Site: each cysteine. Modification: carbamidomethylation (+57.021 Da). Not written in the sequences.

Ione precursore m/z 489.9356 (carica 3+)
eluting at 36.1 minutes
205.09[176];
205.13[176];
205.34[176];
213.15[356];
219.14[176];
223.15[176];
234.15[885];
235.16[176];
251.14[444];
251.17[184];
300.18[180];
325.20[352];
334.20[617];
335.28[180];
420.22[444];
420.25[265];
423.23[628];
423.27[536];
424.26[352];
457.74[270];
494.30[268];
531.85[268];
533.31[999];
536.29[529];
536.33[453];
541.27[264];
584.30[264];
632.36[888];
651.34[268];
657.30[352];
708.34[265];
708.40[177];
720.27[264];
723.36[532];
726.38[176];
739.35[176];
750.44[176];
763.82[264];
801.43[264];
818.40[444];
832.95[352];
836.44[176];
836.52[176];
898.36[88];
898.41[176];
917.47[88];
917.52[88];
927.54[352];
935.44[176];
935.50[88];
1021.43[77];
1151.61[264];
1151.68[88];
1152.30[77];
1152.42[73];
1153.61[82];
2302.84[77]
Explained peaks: y2 +SK at 234.15; y3 +W at 420.22; y4 +L at 533.31; y5 +V at 632.36; b4 at 423.23; b5 +I at 536.33; b6 +D at 651.34; b7 +G at 708.34; b8 +Q at 836.44; b9 +V at 935.50; y8-H2O++ at 457.74; b3-H2O at 334.20; b8-H2O at 818.40; b9-H2O at 917.47; a2 at 223.15
Shortlist:
* HLTAIDGQVLWSK [0.99]
Modified residues: none; Chemical formula: C67H106N18O19; Monoisotopic mass: 1466.7882 Da; Mass error: -2.2 ppm; Matched intensity: 40%; Cleavages seen: 8 of 12; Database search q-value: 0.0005; Source protein: Calcineurin-like phosphoesterase domain-containing protein (COLO4_23078, A0A1R3IIF4); Protein positions: 369-381; Residues whose order the peaks leave open: H1-A4, S12-K13

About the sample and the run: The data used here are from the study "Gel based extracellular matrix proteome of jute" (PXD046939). Organism: Corchorus olitorius. The sample: strain: O-4; material: seedling. Digested with trypsin. What were the spectra measured on? TripleTOF 6600.